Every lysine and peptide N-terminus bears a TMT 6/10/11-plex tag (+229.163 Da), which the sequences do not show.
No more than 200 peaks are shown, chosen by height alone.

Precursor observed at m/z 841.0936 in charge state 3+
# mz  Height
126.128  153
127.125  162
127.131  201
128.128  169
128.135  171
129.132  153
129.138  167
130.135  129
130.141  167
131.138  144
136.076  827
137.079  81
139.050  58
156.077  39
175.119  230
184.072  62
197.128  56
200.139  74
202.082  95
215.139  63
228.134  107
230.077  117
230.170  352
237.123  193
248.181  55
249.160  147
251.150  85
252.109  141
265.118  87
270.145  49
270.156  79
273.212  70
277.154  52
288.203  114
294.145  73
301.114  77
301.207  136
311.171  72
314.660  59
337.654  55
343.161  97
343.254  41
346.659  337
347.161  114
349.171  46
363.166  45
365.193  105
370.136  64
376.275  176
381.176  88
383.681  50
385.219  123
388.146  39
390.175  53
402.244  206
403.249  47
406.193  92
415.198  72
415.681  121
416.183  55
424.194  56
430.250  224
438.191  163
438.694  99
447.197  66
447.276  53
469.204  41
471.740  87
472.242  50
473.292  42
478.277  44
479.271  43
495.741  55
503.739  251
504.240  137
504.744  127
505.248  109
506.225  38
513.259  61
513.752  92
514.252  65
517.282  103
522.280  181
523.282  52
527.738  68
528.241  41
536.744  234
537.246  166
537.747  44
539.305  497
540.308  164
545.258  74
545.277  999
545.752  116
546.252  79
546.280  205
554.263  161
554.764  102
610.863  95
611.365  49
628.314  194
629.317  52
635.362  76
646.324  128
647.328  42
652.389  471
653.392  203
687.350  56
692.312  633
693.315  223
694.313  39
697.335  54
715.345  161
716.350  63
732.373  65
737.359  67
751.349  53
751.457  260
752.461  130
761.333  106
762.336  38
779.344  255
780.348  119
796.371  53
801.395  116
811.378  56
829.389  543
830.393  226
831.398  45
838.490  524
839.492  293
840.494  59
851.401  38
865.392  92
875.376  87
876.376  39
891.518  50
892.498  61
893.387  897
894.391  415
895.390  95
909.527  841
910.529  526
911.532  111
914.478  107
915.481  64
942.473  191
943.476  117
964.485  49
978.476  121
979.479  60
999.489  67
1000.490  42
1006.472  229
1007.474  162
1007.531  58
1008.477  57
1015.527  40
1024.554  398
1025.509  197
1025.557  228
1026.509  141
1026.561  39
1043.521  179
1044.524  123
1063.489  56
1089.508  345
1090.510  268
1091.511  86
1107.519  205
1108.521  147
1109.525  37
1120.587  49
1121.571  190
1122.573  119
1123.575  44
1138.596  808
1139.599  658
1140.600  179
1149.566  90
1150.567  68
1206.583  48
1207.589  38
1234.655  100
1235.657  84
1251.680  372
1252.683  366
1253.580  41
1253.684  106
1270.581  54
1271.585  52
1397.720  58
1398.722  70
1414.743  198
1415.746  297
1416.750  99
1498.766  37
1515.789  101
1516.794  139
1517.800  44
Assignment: AEDM[Oxidation]SNLTYLNDASVLHNLR 0.99
Formula: C104[13C]4H174N29[15N]O37S | Calculated monoisotopic mass: 2520.2481 Da | Precursor mass error: +4.3 ppm | Backbone bonds with an ion: 19 of 19 | Order taken from the database: none
Fragment assignments: y1+ 175.119, y2+ 288.203, y3+ 402.244, y4+ 539.305, y4++ 270.156, y5+ 652.389, y6+ 751.457, y7+ 838.490, y8+ 909.527, y9+ 1024.554, y10+ 1138.596, y11+ 1251.680, y12+ 1414.743, y13+ 1515.789, b1+ 301.207, b2+ 430.250, b3+ 545.277, b4+ 692.312, b5+ 779.344, b6+ 893.387, b7+ 1006.472, b8+ 1107.519, b9+ 1270.581, y3-NH3+ 385.219, y4-NH3+ 522.280, y5-NH3+ 635.362, y8-H2O+ 891.518, y8-NH3+ 892.498, y9-NH3+ 1007.531, y10-H2O+ 1120.587, y10-NH3+ 1121.571, y11-NH3+ 1234.655, y12-NH3+ 1397.720, y13-NH3+ 1498.766, b4-CH4SO+ 628.314, b5-CH4SO+ 715.345, b5-H2O+ 761.333, b6-CH4SO+ 829.389, b6-H2O+ 875.376, b7-CH4SO+ 942.473, b8-CH4SO+ 1043.521, b8-H2O+ 1089.508, b9-CH4SO+ 1206.583, a1+ 273.212, a3+ 517.282, a5+ 751.349, a6+ 865.392, a7+ 978.476, int(SN-H2O) 184.072, int(LT-H2O) 197.128, int(NL-CO) 200.139, int(SN) 202.082, int(LT) 215.139, int(NL) 228.134, int(ND) 230.077, int(TY-CO) 237.123, int(YL-CO) 249.160, int(LH) 251.150, int(HN) 252.109, int(TY) 265.118, int(YL) 277.154, int(NDA) 301.114, int(LND) 343.161, int(LHN) 365.193, int(NDAS) 388.146, int(LHNL) 478.277, int(YLND) 506.225, imm Y 136.076, cleaved tag 230.170, tag reporter 126.128, tag reporter 127.125, tag reporter 127.131, tag reporter 128.128, tag reporter 128.135, tag reporter 129.132, tag reporter 129.138, tag reporter 130.135, tag reporter 130.141, tag reporter 131.138, imm Y isotope 137.079, y3+ isotope 403.249, y4-NH3+ isotope 523.282, y4+ isotope 540.308, b3+ isotope 546.280, b4-CH4SO+ isotope 629.317, y5+ isotope 653.392, b4+ isotope 693.315, b4+ 2nd isotope 694.313, b5-CH4SO+ isotope 716.350, y6+ isotope 752.461, b5-H2O+ isotope 762.336, b5+ isotope 780.348, b6-CH4SO+ isotope 830.393, b6-CH4SO+ 2nd isotope 831.398, y7+ isotope 839.492, y7+ 2nd isotope 840.494, b6-H2O+ isotope 876.376, b6+ isotope 894.391, b6+ 2nd isotope 895.390, y8+ isotope 910.529, y8+ 2nd isotope 911.532, b7-CH4SO+ isotope 943.476, a7+ isotope 979.479, b7+ isotope 1007.474, b7+ 2nd isotope 1008.477, y9+ isotope 1025.557, y9+ 2nd isotope 1026.561, b8-CH4SO+ isotope 1044.524, b8-H2O+ isotope 1090.510, b8-H2O+ 2nd isotope 1091.511, b8+ isotope 1108.521, b8+ 2nd isotope 1109.525, y10-NH3+ isotope 1122.573, y10-NH3+ 2nd isotope 1123.575, y10+ isotope 1139.599, y10+ 2nd isotope 1140.600, b9-CH4SO+ isotope 1207.589, y11-NH3+ isotope 1235.657, y11+ isotope 1252.683, y11+ 2nd isotope 1253.684, b9+ isotope 1271.585, y12-NH3+ isotope 1398.722, y12+ isotope 1415.746, y12+ 2nd isotope 1416.750, y13+ isotope 1516.794, y13+ 2nd isotope 1517.800

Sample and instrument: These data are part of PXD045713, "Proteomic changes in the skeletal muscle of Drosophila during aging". Origin (species): Drosophila melanogaster. Digest: trypsin. Spectra from Orbitrap Fusion, fragmentation method HCD.